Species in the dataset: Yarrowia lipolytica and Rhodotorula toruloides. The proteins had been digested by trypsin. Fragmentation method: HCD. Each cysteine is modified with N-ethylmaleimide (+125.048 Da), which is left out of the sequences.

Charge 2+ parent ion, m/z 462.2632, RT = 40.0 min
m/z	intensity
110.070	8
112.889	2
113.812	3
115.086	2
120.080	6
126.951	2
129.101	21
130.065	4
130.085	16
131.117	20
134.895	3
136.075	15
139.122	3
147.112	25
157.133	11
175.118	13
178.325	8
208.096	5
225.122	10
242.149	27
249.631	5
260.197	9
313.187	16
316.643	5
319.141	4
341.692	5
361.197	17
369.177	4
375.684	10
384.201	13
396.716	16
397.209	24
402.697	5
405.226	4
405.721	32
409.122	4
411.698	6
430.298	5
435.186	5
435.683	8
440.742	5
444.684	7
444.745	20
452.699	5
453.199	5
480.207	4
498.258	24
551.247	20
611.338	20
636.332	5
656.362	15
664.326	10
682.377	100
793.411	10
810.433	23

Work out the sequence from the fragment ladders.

The precursor ion at m/z 462.2632 carries charge 2+, so its neutral mass is 922.512 Da.

y series read C-terminus first; origin at water plus a proton (19.018):
y1 175.118: +156.100 = R
y2 361.197: +186.079 = W
y3 498.258: +137.061 = H
y4 611.338: +113.080 = L/I
y5 682.377: +71.039 = A
y6 810.433: +128.056 = Q
From the last y ion up to MH+: 113.09 = L/I

b series from the N-terminal end, starting value H+ (1.007):
b2 242.149: +241.142 = a gap, perhaps L/I + Q
b3 313.187: +71.038 = A

Peptide matched to the spectrum: LQALHWR, computed mass 922.514 Da. Telling L from I takes more than these masses.

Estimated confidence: 0.99
Assigned peaks:
imm H 110.070
y1 175.118
b2-NH3 225.122
b2 242.149
b3 313.187
y5^2+ 341.692
y2 361.197
y6-NH3^2+ 397.209
y6^2+ 405.721
y3 498.258
y4 611.338
y5 682.377
y6-NH3 793.411
y6 810.433